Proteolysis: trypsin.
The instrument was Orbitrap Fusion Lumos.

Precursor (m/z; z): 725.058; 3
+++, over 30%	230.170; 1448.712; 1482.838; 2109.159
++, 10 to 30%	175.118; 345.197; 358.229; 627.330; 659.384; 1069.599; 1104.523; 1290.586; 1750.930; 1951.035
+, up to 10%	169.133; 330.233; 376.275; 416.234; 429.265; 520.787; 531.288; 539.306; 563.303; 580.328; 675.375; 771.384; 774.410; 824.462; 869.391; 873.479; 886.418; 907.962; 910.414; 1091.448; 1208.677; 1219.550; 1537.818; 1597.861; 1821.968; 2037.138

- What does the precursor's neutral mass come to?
  Taking the proton mass 1.00728 off the m/z and then multiplying by 3 gives 2172.152 Da.

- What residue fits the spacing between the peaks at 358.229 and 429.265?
  Measured gap 71.036 versus residue mass 71.037: a match to alanine (A).

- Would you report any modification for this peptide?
  Reportable modification: yes; a TMT 6/10/11-plex tag on the N-terminus and oxidation on M3.

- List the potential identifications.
  (+229.16)-QAM(+15.99)DSGLRPVVDSVNAIR [99%]

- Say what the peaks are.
    175.118 y1
  230.170 whole tag
  330.233 a1
  358.229 b1
  429.265 b2
  627.330 b4-CH4SO
  659.384 y6
  771.384 b6-CH4SO
  774.410 y7
  873.479 y8
  907.962 b15 2+
  1069.599 y10
  1208.677 y11-NH3
  1482.838 y14
  1537.818 b13-CH4SO
  1597.861 y15
  1750.930 b15-CH4SO
  1821.968 b16-CH4SO

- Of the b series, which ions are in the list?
  b1, b2 and b15.